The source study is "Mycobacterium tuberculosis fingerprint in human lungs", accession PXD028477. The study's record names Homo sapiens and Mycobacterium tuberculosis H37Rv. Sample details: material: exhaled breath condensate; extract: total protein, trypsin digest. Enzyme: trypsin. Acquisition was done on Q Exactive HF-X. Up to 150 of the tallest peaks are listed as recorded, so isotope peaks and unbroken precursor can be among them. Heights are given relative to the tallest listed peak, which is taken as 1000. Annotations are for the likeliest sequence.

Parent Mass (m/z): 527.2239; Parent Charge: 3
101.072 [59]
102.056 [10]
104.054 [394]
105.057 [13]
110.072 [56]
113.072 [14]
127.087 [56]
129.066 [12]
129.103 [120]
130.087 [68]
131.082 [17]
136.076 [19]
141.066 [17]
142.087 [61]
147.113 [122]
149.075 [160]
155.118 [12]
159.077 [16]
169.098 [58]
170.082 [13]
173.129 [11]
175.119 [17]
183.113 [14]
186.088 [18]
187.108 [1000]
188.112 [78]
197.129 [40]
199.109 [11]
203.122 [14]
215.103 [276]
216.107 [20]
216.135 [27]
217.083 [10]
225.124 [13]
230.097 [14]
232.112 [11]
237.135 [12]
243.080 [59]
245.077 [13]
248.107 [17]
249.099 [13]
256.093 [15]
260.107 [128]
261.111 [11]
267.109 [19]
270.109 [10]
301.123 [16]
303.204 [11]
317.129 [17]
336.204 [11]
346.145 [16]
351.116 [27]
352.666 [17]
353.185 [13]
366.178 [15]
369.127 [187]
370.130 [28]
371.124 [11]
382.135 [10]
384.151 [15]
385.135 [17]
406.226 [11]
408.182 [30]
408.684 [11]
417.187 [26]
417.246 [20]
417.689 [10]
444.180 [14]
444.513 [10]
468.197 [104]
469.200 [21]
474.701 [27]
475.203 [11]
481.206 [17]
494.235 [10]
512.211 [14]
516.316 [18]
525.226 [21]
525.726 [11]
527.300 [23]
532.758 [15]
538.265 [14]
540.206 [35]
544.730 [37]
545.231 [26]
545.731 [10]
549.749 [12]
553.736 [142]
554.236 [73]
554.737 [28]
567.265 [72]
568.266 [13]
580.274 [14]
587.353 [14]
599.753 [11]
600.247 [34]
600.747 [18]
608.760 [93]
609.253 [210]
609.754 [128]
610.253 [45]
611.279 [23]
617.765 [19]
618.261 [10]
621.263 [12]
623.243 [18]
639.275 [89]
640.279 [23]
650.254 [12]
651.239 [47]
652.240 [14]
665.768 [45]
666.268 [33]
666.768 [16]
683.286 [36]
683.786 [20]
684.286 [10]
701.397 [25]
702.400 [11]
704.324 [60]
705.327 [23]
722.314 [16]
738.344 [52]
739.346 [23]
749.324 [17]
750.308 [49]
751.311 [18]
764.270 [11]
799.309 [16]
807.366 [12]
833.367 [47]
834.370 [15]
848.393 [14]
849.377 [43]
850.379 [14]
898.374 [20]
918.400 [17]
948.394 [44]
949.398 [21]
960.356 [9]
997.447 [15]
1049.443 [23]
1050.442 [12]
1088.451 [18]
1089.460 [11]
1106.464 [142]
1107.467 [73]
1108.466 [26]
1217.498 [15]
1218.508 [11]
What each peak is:
- y1 +K, 147.11
- y2 +C[Cysteinyl], 369.13
- y3 +V, 468.20
- y4 +V, 567.27
- y5 +H, 704.32
- y5²⁺, 352.67
- y6 +E, 833.37
- y6²⁺, 417.19
- y7 +D, 948.39
- y7²⁺, 474.70
- y8 +T, 1049.44
- y8²⁺, 525.23
- y9 +G, 1106.46
- y9²⁺, 553.74
- y10²⁺ +Q, 617.77
- y11²⁺ +M, 683.29
- b2 +DV, 215.10
- b3 +M, 346.15
- y1-H2O, 129.10
- y1-NH3, 130.09
- y2-H2O, 351.12
- y6-H2O²⁺, 408.18
- y9-H2O, 1088.45
- y9-H2O²⁺, 544.73
- y10-NH3, 1217.50
- y10-H2O²⁺, 608.76
- y10-NH3²⁺, 609.25
- a2, 187.11
- int GT-CO, 131.08
- int GT-H2O, 141.07
- int GT, 159.08
- int QG, 186.09
- int TD, 217.08
- int MQ-CO, 232.11
- int HV, 237.14
- int DE, 245.08
- int EH-H2O, 249.10
- int MQ, 260.11
- int EH, 267.11
- int MQG, 317.13
- int HVV, 336.20
- int EHV, 366.18
- int DEH, 382.14
- int DEHV, 481.21
- imm. Q, 101.07
- imm. E, 102.06
- imm. M, 104.05
- imm. H, 110.07
- imm. M 13C, 105.06
- a2 13C, 188.11
- b2 13C, 216.11
- int MQ 13C, 261.11
- y2 13C, 370.13
- y6-H2O²⁺ 13C, 408.68
- y6²⁺ 13C, 417.69
- y3 13C, 469.20
- y7²⁺ 13C, 475.20
- y8²⁺ 13C, 525.73
- y9-H2O²⁺ 13C, 545.23
- y9-H2O²⁺ 13C2, 545.73
- y9²⁺ 13C, 554.24
- y9²⁺ 13C2, 554.74
- y4 13C, 568.27
- y10-NH3²⁺ 13C, 609.75
- y10-NH3²⁺ 13C2, 610.25
- y10²⁺ 13C, 618.26
- y11²⁺ 13C, 683.79
- y11²⁺ 13C2, 684.29
- y5 13C, 705.33
- y6 13C, 834.37
- y7 13C, 949.40
- y8 13C, 1050.44
- y9-H2O 13C, 1089.46
- y9 13C, 1107.47
- y9 13C2, 1108.47
- y10-NH3 13C, 1218.51
Proposed sequence: DVMQGTDEHVVC[Cysteinyl]K [highly likely]
Theoretical neutral mass: 1578.6476 Da
Bonds covered: 11 of 12
Species: Homo sapiens